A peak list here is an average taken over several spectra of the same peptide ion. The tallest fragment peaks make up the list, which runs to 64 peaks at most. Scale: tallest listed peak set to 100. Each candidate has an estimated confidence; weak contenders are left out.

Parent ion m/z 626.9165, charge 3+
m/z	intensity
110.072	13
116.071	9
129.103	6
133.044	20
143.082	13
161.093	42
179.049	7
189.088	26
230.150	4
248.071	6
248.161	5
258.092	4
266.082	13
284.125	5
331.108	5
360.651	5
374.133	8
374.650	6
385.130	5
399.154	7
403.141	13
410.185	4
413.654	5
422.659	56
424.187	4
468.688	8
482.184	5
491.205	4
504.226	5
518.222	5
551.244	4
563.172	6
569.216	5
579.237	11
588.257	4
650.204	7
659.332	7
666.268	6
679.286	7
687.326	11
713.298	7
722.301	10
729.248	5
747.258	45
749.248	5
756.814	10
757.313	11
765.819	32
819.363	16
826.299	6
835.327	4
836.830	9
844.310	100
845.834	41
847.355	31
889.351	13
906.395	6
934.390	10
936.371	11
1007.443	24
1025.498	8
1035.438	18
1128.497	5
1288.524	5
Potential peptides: {"TSC(+57.02)SSRPC(+57.02)VPPSC(+57.02)HSC(+57.02)": 0.99}
Chemical formula: C71H115N25O27S4 | Monoisotopic mass: 1877.7277 Da | Intensity explained: 77% | Cleavages seen: 13 of 15 | Protein match: Keratin, type I cuticular Ha1 (KRT31, Q15323) | Protein's organism: Homo sapiens | Stretches of unproven order: S5-R6, P7-C8
Labelled peaks:
m/z 179.05: y_1
m/z 266.08: y_2
m/z 403.14: y_3
m/z 563.17: y_4
m/z 650.20: y_5
m/z 747.26: y_6
m/z 374.13: y_6++
m/z 844.31: y_7
m/z 422.66: y_7++
m/z 722.30: y_12++
m/z 765.82: y_13++
m/z 845.83: y_14++
m/z 889.35: y_15++
m/z 189.09: b_2
m/z 679.29: b_6
m/z 936.37: b_8
m/z 468.69: b_8++
m/z 1035.44: b_9
m/z 518.22: b_9++
m/z 248.07: y_2-H2O
m/z 385.13: y_3-H2O
m/z 729.25: y_6-H2O
m/z 826.30: y_7-H2O
m/z 413.65: y_7-H2O++
m/z 713.30: y_12-H2O++
m/z 756.81: y_13-H2O++
m/z 757.31: y_13-NH3++
m/z 836.83: y_14-H2O++
m/z 331.11: b_3-H2O
m/z 161.09: a_2
m/z 1007.44: a_9
m/z 258.09: PC(+57.02) internal
m/z 482.18: PSC(+57.02)H internal
m/z 491.21: C(+57.02)SSR internal
m/z 569.22: PSC(+57.02)HS internal
m/z 579.24: PPSC(+57.02)H internal
m/z 666.27: PPSC(+57.02)HS internal
m/z 110.07: immonium H
m/z 133.04: immonium C(cam)

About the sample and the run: The specimen is from Homo sapiens. The fragments were produced by HCD.